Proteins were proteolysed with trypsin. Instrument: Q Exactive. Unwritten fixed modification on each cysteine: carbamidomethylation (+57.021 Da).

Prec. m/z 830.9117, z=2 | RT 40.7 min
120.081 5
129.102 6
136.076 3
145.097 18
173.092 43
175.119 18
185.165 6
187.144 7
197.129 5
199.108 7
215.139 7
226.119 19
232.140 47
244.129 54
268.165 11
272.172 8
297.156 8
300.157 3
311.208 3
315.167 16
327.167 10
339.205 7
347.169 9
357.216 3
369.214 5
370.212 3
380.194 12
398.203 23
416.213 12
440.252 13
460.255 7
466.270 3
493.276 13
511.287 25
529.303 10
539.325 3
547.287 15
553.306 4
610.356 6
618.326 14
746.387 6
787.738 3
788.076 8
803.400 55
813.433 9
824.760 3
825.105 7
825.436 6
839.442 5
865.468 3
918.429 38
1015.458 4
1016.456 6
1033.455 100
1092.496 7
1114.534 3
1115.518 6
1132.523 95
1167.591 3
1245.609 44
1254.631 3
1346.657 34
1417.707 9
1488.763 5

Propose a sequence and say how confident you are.
TAAATLVDDGQASLDGR
Estimated confidence: 99%
Not ruled out: none in contention

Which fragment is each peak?
145.097 a2+, 173.092 b2+, 175.119 y1+, 187.144 int. TL-CO, 197.129 int. TL-H2O, 215.139 int. TL, 226.119 b3-H2O+, 232.140 y2+, 244.129 b3+, 297.156 b4-H2O+, 315.167 b4+, 347.169 y3+, 357.216 int. AATL, 398.203 b5-H2O+, 416.213 b5+, 460.255 y4+, 511.287 b6-H2O+, 529.303 b6+, 547.287 y5+, 610.356 b7-H2O+, 618.326 y6+, 746.387 y7+, 803.400 y8+, 918.429 y9+, 1015.458 y10-H2O+, 1033.455 y10+, 1114.534 b12+, 1115.518 y11-NH3+, 1132.523 y11+, 1245.609 y12+, 1346.657 y13+, 1417.707 y14+

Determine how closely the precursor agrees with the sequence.
By calculation the m/z is 830.9105, which means an error of +1.5 ppm.

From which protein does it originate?
Pseudouridine synthase (rluD, Q0RNM8), residues 47 to 63.